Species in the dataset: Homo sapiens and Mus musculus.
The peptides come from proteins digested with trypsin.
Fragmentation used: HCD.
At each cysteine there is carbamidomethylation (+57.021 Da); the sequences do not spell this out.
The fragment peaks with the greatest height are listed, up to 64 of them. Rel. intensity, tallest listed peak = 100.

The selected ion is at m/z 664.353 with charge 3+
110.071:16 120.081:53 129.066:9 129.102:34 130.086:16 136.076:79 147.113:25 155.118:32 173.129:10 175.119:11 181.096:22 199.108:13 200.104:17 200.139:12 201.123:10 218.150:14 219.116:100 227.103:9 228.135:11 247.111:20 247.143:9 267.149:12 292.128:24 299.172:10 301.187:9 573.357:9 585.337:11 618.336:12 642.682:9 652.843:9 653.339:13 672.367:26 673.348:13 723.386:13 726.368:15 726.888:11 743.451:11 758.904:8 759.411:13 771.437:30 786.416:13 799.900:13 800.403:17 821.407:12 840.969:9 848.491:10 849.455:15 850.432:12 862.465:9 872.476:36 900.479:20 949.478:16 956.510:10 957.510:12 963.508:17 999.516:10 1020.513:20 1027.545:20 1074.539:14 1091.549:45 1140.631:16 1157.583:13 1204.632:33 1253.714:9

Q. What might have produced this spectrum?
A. SRLLDSVEQDFQLEIAK 0.99

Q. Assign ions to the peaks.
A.
| m/z | ion |
|---|---|
| 120.08 | immonium F |
| 129.10 | y1-H2O |
| 771.44 | b7 |
| 672.37 | b6 |
| 147.11 | y1 |
| 900.48 | b8 |
| 963.51 | y8 |
| 130.09 | y1-NH3 |
| 218.15 | y2 |
| 1074.54 | y9-NH3 |
| 200.14 | y2-H2O |
| 585.34 | b5 |
| 201.12 | y2-NH3 |
| 848.49 | y7 |
| 573.36 | y5 |

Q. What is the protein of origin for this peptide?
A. Twinfilin-2 (Twf2, Q9Z0P5, Mus musculus), residues 277 to 293.

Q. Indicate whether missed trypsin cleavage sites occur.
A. After R2; 1 in total.

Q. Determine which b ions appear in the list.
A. b5, b6, b7 and b8.